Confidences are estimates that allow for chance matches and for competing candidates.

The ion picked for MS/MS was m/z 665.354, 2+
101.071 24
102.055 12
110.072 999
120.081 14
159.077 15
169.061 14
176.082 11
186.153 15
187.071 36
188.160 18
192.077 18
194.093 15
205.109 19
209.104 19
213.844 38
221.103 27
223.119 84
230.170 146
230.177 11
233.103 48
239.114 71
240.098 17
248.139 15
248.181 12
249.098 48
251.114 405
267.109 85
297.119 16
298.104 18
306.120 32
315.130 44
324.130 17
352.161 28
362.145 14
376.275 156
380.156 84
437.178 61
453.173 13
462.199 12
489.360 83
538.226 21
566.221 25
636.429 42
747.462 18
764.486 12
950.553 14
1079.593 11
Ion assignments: y1 +K(+229.16) = 376.28; y2 +I = 489.36; y3 +F = 636.43; y4 +Q = 764.49; y6 +GE = 950.55; y7 +E = 1079.59; b2 +(+42.01)-AH = 251.11; b3 +E = 380.16; b4 +G = 437.18; b5 +E = 566.22; y4-NH3 = 747.46; b2-H2O = 233.10; b3-H2O = 362.15; a2 = 223.12; a3 = 352.16; a5 = 538.23; int. EG-CO = 159.08; int. EG-H2O = 169.06; int. EG = 187.07; int. HE-CO = 239.11; int. HE-H2O = 249.10; int. HE = 267.11; int. GEQ-H2O = 297.12; int. HEG-H2O = 306.12; int. GEQ = 315.13; int. HEG = 324.13; int. HEGE = 453.17; int. GEQF = 462.20; immonium Q = 101.07; immonium E = 102.06; immonium H = 110.07; immonium F = 120.08; cleaved tag = 230.17
Plausible peptides: {"(+42.01)-AHEGEQFIK(+229.16)": "99%"}
Modifications: acetylation on the N-terminus and a TMT 6/10/11-plex tag on K9
Calculated mass: 1328.6928 Da
Share of listed intensity explained: 91%
Cleavages seen: 7 of 8
Protein: DNA replication licensing factor Mcm3 (Mcm3, Q9XYU1)
Residues whose order the peaks leave open: A1-H2

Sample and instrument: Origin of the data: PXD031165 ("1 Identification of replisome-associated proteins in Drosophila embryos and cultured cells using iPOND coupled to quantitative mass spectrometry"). Sample species: Drosophila melanogaster. Experimental condition: material: whole embryos; time: 3-5 h after egg laying (post-MZT); extract: iPOND streptavidin pull-down of EdU-labelled nascent chromatin; multiplexed conditions: EdU pulse and thymidine chase replicates. Protein cleavage by trypsin. Which fragmentation method? HCD.